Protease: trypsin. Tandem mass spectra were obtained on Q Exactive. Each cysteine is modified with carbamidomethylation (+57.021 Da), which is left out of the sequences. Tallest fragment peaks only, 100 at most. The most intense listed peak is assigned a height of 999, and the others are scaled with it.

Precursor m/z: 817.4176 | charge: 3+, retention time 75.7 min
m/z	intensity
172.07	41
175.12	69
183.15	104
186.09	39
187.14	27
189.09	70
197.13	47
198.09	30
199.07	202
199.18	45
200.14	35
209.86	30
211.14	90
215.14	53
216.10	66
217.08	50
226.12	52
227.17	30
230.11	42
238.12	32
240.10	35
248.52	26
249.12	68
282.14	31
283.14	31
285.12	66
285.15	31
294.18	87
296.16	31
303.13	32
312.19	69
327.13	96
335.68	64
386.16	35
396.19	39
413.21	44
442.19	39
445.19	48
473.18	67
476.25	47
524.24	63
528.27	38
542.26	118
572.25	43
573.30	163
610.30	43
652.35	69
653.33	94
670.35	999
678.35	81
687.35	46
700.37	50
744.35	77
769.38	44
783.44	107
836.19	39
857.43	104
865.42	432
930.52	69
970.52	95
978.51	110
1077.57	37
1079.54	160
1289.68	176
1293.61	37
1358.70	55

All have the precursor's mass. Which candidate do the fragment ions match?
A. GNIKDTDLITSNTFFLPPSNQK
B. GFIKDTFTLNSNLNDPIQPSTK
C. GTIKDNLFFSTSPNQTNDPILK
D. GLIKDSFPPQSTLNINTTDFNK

The answer is GNIKDTDLITSNTFFLPPSNQK, option A.

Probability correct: 99%
Fragment ions: 172.07: b2, 183.15: internal-LP-CO, 187.14: internal-IT-CO, 189.09: internal-TS, 197.13: internal-IT-H2O, 198.09: internal-NT-H2O, 199.07: internal-DT-H2O, 199.18: internal-LI-CO, 211.14: internal-LP, 215.14: internal-IT, 216.10: internal-NT, 217.08: internal-DT, 227.17: internal-LI, 230.11: y4-NH3++, 249.12: internal-TF, 282.14: internal-PPS, 285.12: internal-TSN-H2O, 285.15: b3, 303.13: internal-TSN, 335.68: y6++, 396.19: internal-PPSN, 445.19: internal-DTDL, 476.25: y4, 524.24: internal-PPSNQ, 528.27: b5, 573.30: y5, 652.35: y6-H2O, 653.33: y6-NH3, 670.35: y6, 678.35: b13-H2O++, 687.35: b13++, 744.35: b7, 783.44: y7, 857.43: b8, 930.52: y8, 970.52: b9, 1077.57: y9, 1079.54: b20-H2O++